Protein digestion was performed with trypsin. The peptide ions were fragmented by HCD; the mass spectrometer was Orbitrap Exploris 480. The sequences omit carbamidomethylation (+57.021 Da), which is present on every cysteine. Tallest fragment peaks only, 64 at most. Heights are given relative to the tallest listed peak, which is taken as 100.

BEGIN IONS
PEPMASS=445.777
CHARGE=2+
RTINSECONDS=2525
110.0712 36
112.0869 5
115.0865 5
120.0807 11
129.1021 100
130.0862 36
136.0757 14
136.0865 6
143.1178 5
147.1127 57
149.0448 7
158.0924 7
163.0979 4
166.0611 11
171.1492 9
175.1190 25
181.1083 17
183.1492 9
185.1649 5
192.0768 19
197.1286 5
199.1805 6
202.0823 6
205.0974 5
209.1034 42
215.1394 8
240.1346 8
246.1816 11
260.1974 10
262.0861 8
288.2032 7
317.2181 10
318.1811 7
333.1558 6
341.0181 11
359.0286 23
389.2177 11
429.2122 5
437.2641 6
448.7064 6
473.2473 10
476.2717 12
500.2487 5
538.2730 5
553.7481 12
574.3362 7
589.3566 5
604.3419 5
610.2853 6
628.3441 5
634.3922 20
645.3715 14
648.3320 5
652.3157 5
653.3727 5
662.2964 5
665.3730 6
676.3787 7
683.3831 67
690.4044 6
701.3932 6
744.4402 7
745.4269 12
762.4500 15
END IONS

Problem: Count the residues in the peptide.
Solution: Length: 8 residues.

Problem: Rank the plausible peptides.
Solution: KQGFIAVK, confident, 99%

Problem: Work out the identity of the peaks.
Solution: 120.0807 is immonium F; 129.1021 is y(1)-H2O; 130.0862 is y(1)-NH3; 147.1127 is y(1); 240.1346 is b(2)-NH3; 246.1816 is y(2); 317.2181 is y(3); 318.1811 is int GFI; 333.1558 is int QGF; 389.2177 is int GFIA; 437.2641 is parent-NH3++; 574.3362 is b(5); 628.3441 is b(6)-NH3; 634.3922 is y(6); 645.3715 is b(6); 744.4402 is b(7); 745.4269 is y(7)-NH3; 762.4500 is y(7)

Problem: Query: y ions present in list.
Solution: y1, y2, y3, y6 and y7.

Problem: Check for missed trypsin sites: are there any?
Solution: Count: 1. Location: after K1.

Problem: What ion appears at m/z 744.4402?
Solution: Peak m/z 744.4402 -> b(7): the first 7 residues (KQGFIAV), charge 1+.

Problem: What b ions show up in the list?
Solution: b5, b6 and b7.